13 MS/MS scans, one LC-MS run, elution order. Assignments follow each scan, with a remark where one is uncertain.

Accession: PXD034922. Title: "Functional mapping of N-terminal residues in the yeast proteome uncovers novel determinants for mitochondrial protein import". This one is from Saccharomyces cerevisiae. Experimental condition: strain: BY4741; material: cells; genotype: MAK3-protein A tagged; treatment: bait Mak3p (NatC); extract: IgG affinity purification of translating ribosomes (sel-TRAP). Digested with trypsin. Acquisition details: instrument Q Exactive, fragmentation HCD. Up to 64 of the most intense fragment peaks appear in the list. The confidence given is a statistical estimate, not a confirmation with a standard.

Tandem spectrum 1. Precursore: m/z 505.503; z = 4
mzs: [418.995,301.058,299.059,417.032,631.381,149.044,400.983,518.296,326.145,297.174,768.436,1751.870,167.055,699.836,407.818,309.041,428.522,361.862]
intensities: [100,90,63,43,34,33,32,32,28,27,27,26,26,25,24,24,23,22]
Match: STHVPVGDDQSQHLELTR
Estimated confidence: 90%
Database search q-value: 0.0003
Taxon: Saccharomyces cerevisiae
Peak annotations:
- 631.381: y5
- 518.296: y4
- 326.145: b3
- 768.436: y6
- 699.836: y12^2

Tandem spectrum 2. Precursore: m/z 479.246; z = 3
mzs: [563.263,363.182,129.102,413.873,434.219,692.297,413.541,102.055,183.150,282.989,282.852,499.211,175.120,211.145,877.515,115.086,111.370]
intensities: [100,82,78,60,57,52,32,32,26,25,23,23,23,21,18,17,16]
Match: YKPIIEEEAGMR
Estimated confidence: 90%
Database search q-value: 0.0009
Taxon: Saccharomyces cerevisiae
Peak annotations:
- 563.263: y5
- 363.182: y3
- 434.219: y4
- 692.297: y6
- 102.055: imm. E
- 183.150: internal PI-28
- 175.120: y1
- 211.145: internal PI

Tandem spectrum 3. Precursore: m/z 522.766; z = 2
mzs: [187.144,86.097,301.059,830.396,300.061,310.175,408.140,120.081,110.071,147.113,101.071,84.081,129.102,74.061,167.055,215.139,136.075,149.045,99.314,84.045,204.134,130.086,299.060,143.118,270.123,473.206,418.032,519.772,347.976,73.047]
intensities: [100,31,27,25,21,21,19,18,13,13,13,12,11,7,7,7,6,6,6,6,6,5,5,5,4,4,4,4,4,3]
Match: TLDYEIYK
Estimated confidence: 90%
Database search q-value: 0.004
Taxon: Saccharomyces cerevisiae
Peak annotations:
- 187.144: a2
- 86.097: imm. L/I
- 830.396: y6
- 310.175: y2
- 408.140: internal DYE
- 147.113: y1
- 84.081: imm. K-17
- 129.102: y1-18
- 74.061: a1
- 215.139: b2
- 136.075: imm. Y
- 84.045: imm. E-18
- 130.086: y1-17

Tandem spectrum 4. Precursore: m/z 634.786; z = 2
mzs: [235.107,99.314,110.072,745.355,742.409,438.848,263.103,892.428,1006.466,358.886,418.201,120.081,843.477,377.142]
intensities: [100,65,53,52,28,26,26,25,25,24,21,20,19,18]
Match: DFNFNNVNER
Estimated confidence: 90%
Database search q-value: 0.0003
Taxon: Saccharomyces cerevisiae
Peak annotations:
- 235.107: a2
- 745.355: y6
- 263.103: b2
- 892.428: y7
- 1006.466: y8
- 418.201: y3
- 120.081: imm. F
- 377.142: b3

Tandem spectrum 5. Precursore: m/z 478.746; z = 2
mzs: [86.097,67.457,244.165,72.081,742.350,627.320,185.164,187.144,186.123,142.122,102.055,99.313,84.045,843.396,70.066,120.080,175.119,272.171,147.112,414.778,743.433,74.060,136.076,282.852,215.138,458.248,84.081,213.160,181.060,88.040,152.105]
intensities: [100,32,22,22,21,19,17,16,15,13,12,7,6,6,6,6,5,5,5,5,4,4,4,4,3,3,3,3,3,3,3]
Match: LTDFGFTR
Estimated confidence: 80%
Peak annotations:
- 86.097: imm. L/I
- 742.350: y6
- 627.320: y5
- 187.144: a2
- 843.396: y7
- 120.080: imm. F
- 175.119: y1
- 74.060: imm. T
- 215.138: b2
- 88.040: imm. D

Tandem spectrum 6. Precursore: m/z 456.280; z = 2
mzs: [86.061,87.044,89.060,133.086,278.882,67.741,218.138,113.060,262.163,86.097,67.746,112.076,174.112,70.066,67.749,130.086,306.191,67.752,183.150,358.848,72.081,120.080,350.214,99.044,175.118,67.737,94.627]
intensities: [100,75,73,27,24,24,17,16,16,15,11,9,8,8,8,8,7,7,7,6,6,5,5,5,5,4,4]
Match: no peptide assigned

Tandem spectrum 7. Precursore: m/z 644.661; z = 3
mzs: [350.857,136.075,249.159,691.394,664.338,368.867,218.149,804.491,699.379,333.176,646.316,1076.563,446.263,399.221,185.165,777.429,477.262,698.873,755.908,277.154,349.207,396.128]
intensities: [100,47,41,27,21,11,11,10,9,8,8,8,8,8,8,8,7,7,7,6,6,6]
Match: LYSFNSSNNTLTIQTTK
Estimated confidence: 90%
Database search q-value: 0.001
Taxon: Saccharomyces cerevisiae
Peak annotations:
- 136.075: imm. Y
- 249.159: a2
- 691.394: y6
- 477.262: y4
- 277.154: b2
- 349.207: y3

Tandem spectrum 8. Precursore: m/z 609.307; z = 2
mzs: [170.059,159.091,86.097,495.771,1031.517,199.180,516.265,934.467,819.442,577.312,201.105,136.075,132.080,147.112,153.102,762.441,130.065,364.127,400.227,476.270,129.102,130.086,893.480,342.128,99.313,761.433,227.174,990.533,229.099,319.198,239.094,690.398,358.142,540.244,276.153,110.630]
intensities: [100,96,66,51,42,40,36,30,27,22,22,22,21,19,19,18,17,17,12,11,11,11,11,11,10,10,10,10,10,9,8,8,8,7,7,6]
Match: WPDEITSLEK
Estimated confidence: 99%
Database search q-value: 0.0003
Taxon: Saccharomyces cerevisiae
Peak annotations:
- 159.091: imm. W
- 86.097: imm. L/I
- 1031.517: y9
- 516.265: y9^2
- 934.467: y8
- 819.442: y7
- 577.312: y5
- 147.112: y1
- 476.270: y4
- 129.102: y1-18
- 130.086: y1-17
- 342.128: internal PDE
- 690.398: y6
- 276.153: y2

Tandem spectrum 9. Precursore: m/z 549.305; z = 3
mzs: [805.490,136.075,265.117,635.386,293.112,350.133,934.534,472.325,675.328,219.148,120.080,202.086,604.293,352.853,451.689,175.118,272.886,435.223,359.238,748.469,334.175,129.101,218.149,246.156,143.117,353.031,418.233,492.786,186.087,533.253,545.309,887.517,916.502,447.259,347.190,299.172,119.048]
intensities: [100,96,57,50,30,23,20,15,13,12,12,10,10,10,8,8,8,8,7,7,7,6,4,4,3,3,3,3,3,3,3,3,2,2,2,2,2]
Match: none found

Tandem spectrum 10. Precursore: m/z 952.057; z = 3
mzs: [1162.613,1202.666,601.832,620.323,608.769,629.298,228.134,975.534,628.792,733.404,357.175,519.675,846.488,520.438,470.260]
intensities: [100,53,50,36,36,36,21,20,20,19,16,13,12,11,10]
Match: unidentified

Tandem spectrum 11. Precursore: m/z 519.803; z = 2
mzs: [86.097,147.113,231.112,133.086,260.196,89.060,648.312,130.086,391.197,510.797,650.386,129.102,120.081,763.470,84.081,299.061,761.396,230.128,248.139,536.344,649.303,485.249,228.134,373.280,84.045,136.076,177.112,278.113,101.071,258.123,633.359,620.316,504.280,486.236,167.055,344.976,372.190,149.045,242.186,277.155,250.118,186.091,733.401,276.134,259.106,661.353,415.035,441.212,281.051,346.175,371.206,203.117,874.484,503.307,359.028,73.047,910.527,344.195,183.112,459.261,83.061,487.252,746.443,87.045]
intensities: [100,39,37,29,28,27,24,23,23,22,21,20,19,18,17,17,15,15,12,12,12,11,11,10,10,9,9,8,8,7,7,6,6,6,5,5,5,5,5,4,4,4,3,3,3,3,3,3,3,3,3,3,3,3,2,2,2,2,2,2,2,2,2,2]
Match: QFLNYLLK
Estimated confidence: 99%
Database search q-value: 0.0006
Taxon: Saccharomyces cerevisiae
Peak annotations:
- 86.097: imm. L/I
- 147.113: y1
- 260.196: y2
- 648.312: b5-18
- 130.086: y1-17
- 391.197: internal LNY
- 510.797: precursor-18^2
- 650.386: y5
- 129.102: y1-18
- 120.081: imm. F
- 763.470: y6
- 84.081: imm. K-17
- 761.396: b6-18
- 248.139: a2
- 536.344: y4
- 649.303: b5-17
- 485.249: b4-18
- 228.134: internal LN
- 373.280: y3
- 84.045: imm. Q-17
- 136.076: imm. Y
- 278.113: internal NY
- 101.071: a1
- 258.123: b2-18
- 633.359: y5-17
- 504.280: internal LNYL
- 486.236: b4-17
- 372.190: b3-17
- 242.186: y2-18
- 277.155: internal YL
- 250.118: internal NY-28
- 276.134: b2
- 259.106: b2-17
- 371.206: b3-18
- 874.484: b7-18
- 746.443: y6-17

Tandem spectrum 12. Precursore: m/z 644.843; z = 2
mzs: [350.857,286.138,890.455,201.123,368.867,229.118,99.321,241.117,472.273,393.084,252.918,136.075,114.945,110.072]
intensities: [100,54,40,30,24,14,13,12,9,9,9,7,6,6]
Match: DIGLPTGYPDLK
Estimated confidence: 90%
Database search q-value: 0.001
Taxon: Saccharomyces cerevisiae
Peak annotations:
- 286.138: b3
- 890.455: y8
- 201.123: a2
- 229.118: b2
- 472.273: y4
- 136.075: imm. Y

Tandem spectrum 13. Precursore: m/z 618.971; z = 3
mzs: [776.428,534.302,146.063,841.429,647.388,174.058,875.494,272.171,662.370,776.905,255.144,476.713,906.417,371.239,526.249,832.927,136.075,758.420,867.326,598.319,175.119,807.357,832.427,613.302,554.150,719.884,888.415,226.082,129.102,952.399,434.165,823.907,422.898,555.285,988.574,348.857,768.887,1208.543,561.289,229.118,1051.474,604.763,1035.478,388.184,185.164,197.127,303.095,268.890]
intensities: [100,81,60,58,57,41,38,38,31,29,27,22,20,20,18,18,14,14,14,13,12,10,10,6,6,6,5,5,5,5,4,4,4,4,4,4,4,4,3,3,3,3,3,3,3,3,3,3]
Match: EIYKIVDDEVVMDMR
Estimated confidence: 60%
Peak annotations:
- 534.302: b4
- 647.388: b5
- 136.075: imm. Y
- 175.119: y1
- 613.302: precursor-17^3
- 1208.543: y10
- 604.763: y10^2
- 388.184: b3-18